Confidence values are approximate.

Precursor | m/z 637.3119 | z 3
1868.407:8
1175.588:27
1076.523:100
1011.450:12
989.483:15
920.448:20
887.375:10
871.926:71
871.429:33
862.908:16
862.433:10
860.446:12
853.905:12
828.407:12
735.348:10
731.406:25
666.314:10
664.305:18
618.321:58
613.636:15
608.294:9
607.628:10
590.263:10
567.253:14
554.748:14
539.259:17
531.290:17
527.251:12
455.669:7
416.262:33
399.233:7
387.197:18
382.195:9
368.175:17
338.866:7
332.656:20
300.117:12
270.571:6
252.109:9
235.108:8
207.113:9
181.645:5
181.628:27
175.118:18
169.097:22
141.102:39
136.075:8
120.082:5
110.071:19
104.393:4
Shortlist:
1) APSDLNHVSEELSDQLR (99%)
Bond coverage: 11 of 16; Residues whose order the peaks leave open: S3-H7, Q15-L16
Assignments: {"1076.52": "y9", "618.32": "y5", "141.10": "a2", "416.26": "y3", "871.43": "y15²⁺", "1175.59": "y10", "731.41": "y6", "169.10": "b2", "110.07": "imm H", "175.12": "y1", "664.31": "int. PSDLNH", "368.18": "b7²⁺", "531.29": "y4", "862.91": "y15-NH3²⁺", "989.48": "y8", "613.64": "y16³⁺", "300.12": "int. PSD", "860.45": "y7", "590.26": "b11²⁺", "735.35": "b7", "252.11": "int. NH", "399.23": "y3-NH3"}

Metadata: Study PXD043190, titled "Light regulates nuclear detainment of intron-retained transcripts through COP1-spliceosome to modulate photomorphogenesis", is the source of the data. The specimen is from Arabidopsis thaliana. Sample details: genotype: DCS3 overexpression (HA tag); treatment: immunoprecipitation bait DCS3 (HA tag). Protease: trypsin. Precursors were fragmented using HCD; instrument: Orbitrap Fusion.